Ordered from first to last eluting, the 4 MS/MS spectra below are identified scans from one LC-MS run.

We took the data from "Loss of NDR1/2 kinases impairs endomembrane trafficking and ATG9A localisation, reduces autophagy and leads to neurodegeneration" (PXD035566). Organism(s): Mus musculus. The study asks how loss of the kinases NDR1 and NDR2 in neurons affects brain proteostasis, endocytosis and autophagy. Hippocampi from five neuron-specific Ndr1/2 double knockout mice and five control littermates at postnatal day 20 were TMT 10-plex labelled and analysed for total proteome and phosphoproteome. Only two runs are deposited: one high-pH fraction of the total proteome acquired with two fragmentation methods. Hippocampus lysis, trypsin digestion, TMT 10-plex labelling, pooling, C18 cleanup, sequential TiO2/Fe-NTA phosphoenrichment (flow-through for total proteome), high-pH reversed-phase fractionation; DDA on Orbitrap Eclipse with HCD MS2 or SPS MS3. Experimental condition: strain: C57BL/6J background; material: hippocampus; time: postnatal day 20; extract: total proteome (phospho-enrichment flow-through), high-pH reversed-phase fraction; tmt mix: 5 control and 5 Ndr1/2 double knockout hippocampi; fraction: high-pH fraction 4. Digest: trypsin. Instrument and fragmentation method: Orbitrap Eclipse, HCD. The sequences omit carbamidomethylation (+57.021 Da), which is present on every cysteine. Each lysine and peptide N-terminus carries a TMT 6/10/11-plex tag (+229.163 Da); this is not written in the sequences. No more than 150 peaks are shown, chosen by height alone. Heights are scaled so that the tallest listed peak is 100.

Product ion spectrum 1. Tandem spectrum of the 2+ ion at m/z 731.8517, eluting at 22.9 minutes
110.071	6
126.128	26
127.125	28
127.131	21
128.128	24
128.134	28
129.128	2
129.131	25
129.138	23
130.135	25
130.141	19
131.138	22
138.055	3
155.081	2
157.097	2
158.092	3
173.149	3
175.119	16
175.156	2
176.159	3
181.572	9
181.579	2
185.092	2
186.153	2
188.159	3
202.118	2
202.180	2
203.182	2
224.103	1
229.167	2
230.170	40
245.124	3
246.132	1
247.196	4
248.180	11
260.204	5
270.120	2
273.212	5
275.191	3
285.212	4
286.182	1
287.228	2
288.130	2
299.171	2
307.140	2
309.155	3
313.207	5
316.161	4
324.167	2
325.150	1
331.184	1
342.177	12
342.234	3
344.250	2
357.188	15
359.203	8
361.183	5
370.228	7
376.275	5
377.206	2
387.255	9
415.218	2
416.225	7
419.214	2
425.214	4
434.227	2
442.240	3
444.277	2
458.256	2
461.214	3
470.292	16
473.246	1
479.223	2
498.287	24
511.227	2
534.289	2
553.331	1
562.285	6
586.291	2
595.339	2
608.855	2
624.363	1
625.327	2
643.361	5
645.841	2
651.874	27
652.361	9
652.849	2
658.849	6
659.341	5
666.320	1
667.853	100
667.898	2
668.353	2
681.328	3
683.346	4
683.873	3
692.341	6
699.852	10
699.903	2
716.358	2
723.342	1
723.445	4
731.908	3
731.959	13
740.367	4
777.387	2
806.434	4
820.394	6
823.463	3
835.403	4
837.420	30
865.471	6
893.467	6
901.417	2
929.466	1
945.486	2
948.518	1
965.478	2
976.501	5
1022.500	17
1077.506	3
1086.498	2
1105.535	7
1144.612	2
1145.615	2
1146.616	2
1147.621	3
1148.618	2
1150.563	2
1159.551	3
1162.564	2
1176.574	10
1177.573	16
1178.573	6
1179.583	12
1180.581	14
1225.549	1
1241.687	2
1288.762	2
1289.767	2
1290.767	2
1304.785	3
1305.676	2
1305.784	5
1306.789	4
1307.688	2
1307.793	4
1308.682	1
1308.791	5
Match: M[+15.9949]GQPGPGSM[+15.9949]PSR, fairly confident, 90%
Chemical formula: C56[13C]4H100N17[15N]O20S2 | Error: -1.3 ppm | Share of listed intensity explained: 48% | From protein: Ataxin-2 (Atxn2, O70305) | Protein's organism: Mus musculus | Stretches of unproven order: P6-M9, P10-S11
What each peak is: [(126.128, "tag reporter"), (127.125, "tag reporter"), (127.131, "tag reporter"), (128.128, "tag reporter"), (128.134, "tag reporter"), (129.128, "tag reporter"), (129.131, "tag reporter"), (129.138, "tag reporter"), (130.135, "tag reporter"), (130.141, "tag reporter"), (131.138, "tag reporter"), (158.092, "y1-NH3"), (175.119, "y1"), (230.170, "cleaved tag"), (245.124, "y2-NH3"), (342.177, "y3-NH3"), (359.203, "y3"), (370.228, "b2-CH4SO"), (377.206, "b1"), (434.227, "b2"), (442.240, "y4-CH4SO"), (498.287, "b3-CH4SO"), (534.289, "a3"), (562.285, "b3"), (586.291, "y6-CH4SO"), (595.339, "b4-CH4SO"), (652.361, "b5-CH4SO"), (659.341, "b4"), (683.346, "y7-CH4SO"), (699.852, "parent-CH4SO^2+"), (716.358, "b5"), (723.342, "parent-NH3^2+"), (740.367, "y8-CH4SO"), (806.434, "b7-CH4SO"), (837.420, "y9-CH4SO"), (893.467, "b8-CH4SO"), (901.417, "y9"), (965.478, "y10-CH4SO"), (1022.500, "y11-CH4SO"), (1086.498, "y11")]

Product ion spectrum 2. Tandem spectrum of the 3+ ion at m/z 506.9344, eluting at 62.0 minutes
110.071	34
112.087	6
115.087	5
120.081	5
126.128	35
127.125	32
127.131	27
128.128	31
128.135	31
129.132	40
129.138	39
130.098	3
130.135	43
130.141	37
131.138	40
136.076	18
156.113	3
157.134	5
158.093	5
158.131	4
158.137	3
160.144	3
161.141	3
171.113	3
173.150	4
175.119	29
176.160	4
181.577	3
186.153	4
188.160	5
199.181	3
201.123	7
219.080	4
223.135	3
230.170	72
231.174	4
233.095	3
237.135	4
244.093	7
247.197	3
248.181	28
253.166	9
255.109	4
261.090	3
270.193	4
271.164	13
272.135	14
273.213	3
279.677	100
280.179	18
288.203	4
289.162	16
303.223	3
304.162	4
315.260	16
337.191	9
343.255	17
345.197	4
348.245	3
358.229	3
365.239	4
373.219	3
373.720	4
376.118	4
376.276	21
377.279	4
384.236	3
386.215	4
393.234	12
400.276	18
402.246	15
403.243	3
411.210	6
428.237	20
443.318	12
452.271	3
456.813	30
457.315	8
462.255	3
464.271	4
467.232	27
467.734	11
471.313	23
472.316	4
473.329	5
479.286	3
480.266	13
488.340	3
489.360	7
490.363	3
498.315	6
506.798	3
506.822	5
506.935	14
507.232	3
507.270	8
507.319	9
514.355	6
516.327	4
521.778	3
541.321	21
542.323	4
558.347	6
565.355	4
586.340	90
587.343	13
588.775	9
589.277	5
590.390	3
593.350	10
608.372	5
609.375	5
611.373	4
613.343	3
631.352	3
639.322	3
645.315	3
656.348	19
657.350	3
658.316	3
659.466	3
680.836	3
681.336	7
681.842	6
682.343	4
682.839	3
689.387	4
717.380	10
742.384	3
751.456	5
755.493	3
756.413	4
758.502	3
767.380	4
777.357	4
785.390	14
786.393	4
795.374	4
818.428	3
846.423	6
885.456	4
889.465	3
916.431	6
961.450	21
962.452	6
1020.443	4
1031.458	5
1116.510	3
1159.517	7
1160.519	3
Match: LGADMEDLRNR, confident, 99%
Chemical formula: C59[13C]4H108N19[15N]O21S | Error: -0.6 ppm | Share of listed intensity explained: 69% | From protein: Apolipoprotein E (Apoe, P08226) | Protein's organism: Mus musculus | Stretches of unproven order: none
What each peak is: [(112.087, "imm R-NH3"), (126.128, "tag reporter"), (127.125, "tag reporter"), (127.131, "tag reporter"), (128.128, "tag reporter"), (128.135, "tag reporter"), (129.132, "tag reporter"), (129.138, "tag reporter"), (130.135, "tag reporter"), (130.141, "tag reporter"), (131.138, "tag reporter"), (158.093, "y1-NH3"), (175.119, "y1"), (223.135, "y3^2+"), (230.170, "cleaved tag"), (231.174, "cleaved tag M+1"), (233.095, "internal-ME-CO"), (244.093, "internal-GAD"), (261.090, "internal-ME"), (270.193, "internal-LR"), (271.164, "y4-NH3^2+"), (272.135, "y2-NH3"), (279.677, "y4^2+"), (280.179, "y4^2+ M+1"), (289.162, "y2"), (315.260, "a1"), (337.191, "y5^2+"), (343.255, "b1"), (376.118, "internal-DME"), (384.236, "internal-LRN"), (400.276, "b2"), (428.237, "y3-NH3"), (443.318, "a3"), (467.232, "y7^2+"), (467.734, "y7^2+ M+1"), (471.313, "b3"), (472.316, "b3 M+1"), (506.935, "parent^3+"), (507.270, "parent^3+ M+1"), (541.321, "y4-NH3"), (542.323, "y4-NH3 M+1"), (558.347, "y4"), (586.340, "b4"), (587.343, "b4 M+1"), (588.775, "y10^2+"), (589.277, "y10^2+ M+1"), (656.348, "y5-NH3"), (657.350, "y5-NH3 M+1"), (689.387, "a5"), (717.380, "b5"), (785.390, "y6-NH3"), (786.393, "y6-NH3 M+1"), (818.428, "a6"), (846.423, "b6"), (916.431, "y7-NH3"), (961.450, "b7"), (962.452, "b7 M+1"), (1031.458, "y8-NH3"), (1159.517, "y10-NH3"), (1160.519, "y10-NH3 M+1")]

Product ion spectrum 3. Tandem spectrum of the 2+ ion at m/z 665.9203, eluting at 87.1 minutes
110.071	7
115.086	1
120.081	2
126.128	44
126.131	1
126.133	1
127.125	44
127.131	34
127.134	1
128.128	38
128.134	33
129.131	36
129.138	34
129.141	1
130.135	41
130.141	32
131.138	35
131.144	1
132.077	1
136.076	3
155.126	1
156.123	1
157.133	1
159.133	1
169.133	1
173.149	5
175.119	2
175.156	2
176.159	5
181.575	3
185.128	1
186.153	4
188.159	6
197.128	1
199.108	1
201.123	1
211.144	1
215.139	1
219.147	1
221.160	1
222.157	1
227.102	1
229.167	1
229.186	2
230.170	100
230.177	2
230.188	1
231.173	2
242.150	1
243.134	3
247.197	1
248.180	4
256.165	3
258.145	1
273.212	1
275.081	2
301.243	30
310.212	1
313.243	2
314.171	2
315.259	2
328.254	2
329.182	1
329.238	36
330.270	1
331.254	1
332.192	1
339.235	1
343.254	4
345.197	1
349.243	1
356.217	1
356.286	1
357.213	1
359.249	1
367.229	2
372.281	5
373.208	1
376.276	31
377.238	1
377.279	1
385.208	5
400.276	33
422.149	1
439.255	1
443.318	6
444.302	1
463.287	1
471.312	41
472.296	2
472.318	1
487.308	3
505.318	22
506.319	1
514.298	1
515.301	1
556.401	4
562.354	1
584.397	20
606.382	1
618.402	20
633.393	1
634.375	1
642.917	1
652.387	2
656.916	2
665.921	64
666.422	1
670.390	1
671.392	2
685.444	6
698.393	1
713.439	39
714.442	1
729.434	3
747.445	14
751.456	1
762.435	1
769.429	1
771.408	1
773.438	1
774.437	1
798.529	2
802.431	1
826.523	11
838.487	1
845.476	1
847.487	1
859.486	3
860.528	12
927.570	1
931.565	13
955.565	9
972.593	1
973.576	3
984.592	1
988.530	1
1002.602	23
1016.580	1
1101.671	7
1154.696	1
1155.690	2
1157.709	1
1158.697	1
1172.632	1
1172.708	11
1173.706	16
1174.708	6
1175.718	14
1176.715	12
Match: VAALEIEK, confident, 99%
Chemical formula: C55[13C]8H109N11[15N]2O17 | Error: -1.0 ppm | Share of listed intensity explained: 83% | From protein: Protein VAC14 homolog (Vac14, Q80WQ2) | Protein's organism: Mus musculus | Stretches of unproven order: none
What each peak is: [(126.128, "tag reporter"), (126.131, "tag reporter"), (126.133, "tag reporter"), (127.125, "tag reporter"), (127.131, "tag reporter"), (127.134, "tag reporter"), (128.128, "tag reporter"), (128.134, "tag reporter"), (129.131, "tag reporter"), (129.138, "tag reporter"), (129.141, "tag reporter"), (130.135, "tag reporter"), (130.141, "tag reporter"), (131.138, "tag reporter"), (131.144, "tag reporter"), (157.133, "internal-AL-CO"), (185.128, "internal-AL"), (215.139, "internal-LE-CO"), (230.170, "cleaved tag"), (231.173, "cleaved tag M+1"), (243.134, "internal-LE"), (256.165, "internal-AAL"), (301.243, "a1"), (314.171, "internal-ALE"), (329.238, "b1"), (356.217, "internal-LEI"), (359.249, "y1-NH3"), (372.281, "a2"), (376.276, "y1"), (377.279, "y1 M+1"), (385.208, "internal-AALE"), (400.276, "b2"), (443.318, "a3"), (471.312, "b3"), (472.318, "b3 M+1"), (487.308, "y2-H2O"), (505.318, "y2"), (506.319, "y2 M+1"), (556.401, "a4"), (584.397, "b4"), (618.402, "y3"), (656.916, "parent-H2O^2+"), (665.921, "parent^2+"), (666.422, "parent^2+ M+1"), (685.444, "a5"), (713.439, "b5"), (714.442, "b5 M+1"), (729.434, "y4-H2O"), (747.445, "y4"), (798.529, "a6"), (826.523, "b6"), (860.528, "y5"), (927.570, "a7"), (931.565, "y6"), (955.565, "b7"), (984.592, "y7-H2O"), (1002.602, "y7")]
Apparently also in the isolation window: LEPEAWK [z=2] - b2 472.296, y2 562.354, y3 633.393, b4 698.393, y4 762.435, b5 769.429, y5 859.486, y6 988.530

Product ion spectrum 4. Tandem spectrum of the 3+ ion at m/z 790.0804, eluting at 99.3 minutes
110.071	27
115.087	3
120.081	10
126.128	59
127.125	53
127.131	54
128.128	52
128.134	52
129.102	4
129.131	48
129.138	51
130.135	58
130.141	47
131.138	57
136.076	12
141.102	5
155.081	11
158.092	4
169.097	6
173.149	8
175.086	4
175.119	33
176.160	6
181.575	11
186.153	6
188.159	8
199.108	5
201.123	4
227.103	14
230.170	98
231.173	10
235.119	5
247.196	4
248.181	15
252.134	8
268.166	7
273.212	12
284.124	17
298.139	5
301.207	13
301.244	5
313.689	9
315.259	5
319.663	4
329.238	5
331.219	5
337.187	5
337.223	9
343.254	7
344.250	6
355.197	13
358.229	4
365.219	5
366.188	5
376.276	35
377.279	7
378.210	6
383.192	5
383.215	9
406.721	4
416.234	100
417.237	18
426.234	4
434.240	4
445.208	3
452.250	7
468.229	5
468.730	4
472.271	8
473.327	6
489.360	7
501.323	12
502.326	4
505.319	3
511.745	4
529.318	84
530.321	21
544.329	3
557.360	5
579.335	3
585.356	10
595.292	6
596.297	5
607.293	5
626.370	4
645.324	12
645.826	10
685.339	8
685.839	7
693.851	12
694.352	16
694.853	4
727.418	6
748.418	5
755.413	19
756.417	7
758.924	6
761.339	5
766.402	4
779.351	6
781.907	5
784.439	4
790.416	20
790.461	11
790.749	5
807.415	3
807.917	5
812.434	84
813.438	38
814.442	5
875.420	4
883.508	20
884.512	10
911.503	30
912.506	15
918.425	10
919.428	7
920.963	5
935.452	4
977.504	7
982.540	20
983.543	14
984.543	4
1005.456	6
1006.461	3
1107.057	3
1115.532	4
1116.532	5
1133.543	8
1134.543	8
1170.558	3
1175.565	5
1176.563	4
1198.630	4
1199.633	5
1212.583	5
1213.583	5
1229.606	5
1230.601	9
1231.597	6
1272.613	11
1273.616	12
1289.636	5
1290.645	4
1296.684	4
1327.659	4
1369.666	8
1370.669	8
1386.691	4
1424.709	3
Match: ADLPEGVAPPGLSPAEFCRR, confident, 99%
Chemical formula: C101[13C]4H167N28[15N]O31S | Error: -0.6 ppm | Share of listed intensity explained: 77% | Stretches of unproven order: P10-L12, P14-E16, F17-C18
What each peak is: [(120.081, "imm F"), (126.128, "tag reporter"), (127.125, "tag reporter"), (127.131, "tag reporter"), (128.128, "tag reporter"), (128.134, "tag reporter"), (129.131, "tag reporter"), (129.138, "tag reporter"), (130.135, "tag reporter"), (130.141, "tag reporter"), (131.138, "tag reporter"), (141.102, "internal-AP-CO"), (155.081, "internal-PG"), (158.092, "y1-NH3"), (169.097, "internal-AP"), (175.119, "y1"), (199.108, "internal-PE-CO"), (201.123, "internal-LS"), (227.103, "internal-PE"), (230.170, "cleaved tag"), (231.173, "cleaved tag M+1"), (252.134, "internal-PPG"), (268.166, "internal-VAP"), (273.212, "a1"), (284.124, "internal-PEG"), (298.139, "internal-PAE"), (301.207, "b1"), (319.663, "y4^2+"), (331.219, "y2"), (355.197, "internal-PGLS"), (365.219, "internal-VAPP"), (383.192, "internal-PEGV"), (416.234, "b2"), (417.237, "b2 M+1"), (445.208, "internal-PAEF"), (452.250, "internal-PPGLS"), (468.229, "y7^2+"), (468.730, "y7^2+ M+1"), (501.323, "a3"), (502.326, "a3 M+1"), (511.745, "y8^2+"), (529.318, "b3"), (530.321, "b3 M+1"), (626.370, "b4"), (645.324, "y11^2+"), (645.826, "y11^2+ M+1"), (685.339, "y12-NH3^2+"), (685.839, "y12-NH3^2+ M+1"), (693.851, "y12^2+"), (694.352, "y12^2+ M+1"), (694.853, "y12^2+ M+2"), (727.418, "a5"), (755.413, "b5"), (756.417, "b5 M+1"), (761.339, "internal-PAEFCR"), (784.439, "a6"), (807.415, "y15^2+"), (807.917, "y15^2+ M+1"), (812.434, "b6"), (813.438, "b6 M+1"), (814.442, "b6 M+2"), (883.508, "a7"), (884.512, "a7 M+1"), (911.503, "b7"), (912.506, "b7 M+1"), (918.425, "y7-NH3"), (919.428, "y7-NH3 M+1"), (935.452, "y7"), (982.540, "b8"), (983.543, "b8 M+1"), (984.543, "b8 M+2"), (1005.456, "y8-NH3"), (1006.461, "y8-NH3 M+1"), (1175.565, "y10-NH3"), (1176.563, "y10-NH3 M+1"), (1272.613, "y11-NH3"), (1273.616, "y11-NH3 M+1"), (1289.636, "y11"), (1290.645, "y11 M+1"), (1369.666, "y12-NH3"), (1370.669, "y12-NH3 M+1"), (1386.691, "y12")]